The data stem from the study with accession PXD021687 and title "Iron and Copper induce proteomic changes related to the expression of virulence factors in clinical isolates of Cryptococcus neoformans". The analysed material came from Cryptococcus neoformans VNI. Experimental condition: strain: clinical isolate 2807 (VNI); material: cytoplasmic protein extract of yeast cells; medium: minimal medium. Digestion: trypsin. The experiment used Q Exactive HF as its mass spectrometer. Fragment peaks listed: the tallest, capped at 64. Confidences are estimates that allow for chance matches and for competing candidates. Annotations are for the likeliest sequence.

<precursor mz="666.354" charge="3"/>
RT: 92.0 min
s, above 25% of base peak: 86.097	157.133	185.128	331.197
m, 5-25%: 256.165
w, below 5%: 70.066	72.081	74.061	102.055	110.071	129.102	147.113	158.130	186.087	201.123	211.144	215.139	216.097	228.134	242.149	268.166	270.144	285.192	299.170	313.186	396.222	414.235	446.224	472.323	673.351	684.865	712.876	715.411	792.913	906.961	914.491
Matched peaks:
147.113 y1 +K
74.061 y1++
331.197 y3 +PS
446.224 y4 +D
673.351 y6 +NL
914.491 y8 +IQ
684.865 y12++
906.961 y17++
185.128 b2 +AL
256.165 b3 +A
313.186 b4 +G
414.235 b5 +T
129.102 y1-H2O
396.222 b5-H2O
157.133 a2
285.192 a4
216.097 int. TN
228.134 int. NL
242.149 int. IQ
70.066 P immonium
86.097 L/I immonium
110.071 H immonium
Assignment: ALAGTTNFGHIIQNLDPSK
How sure: very strong, 99%
Also possible: nothing close
Formula: C88H141N25O28
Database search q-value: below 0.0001
Protein: Probable acetate kinase (CNAG_06432, J9W3A6)
Position in protein: 295-313
Organism: Cryptococcus neoformans
Order not shown by the fragments: A1-L2, T6-N7, F8-I11, I12-Q13, N14-L15, P17-S18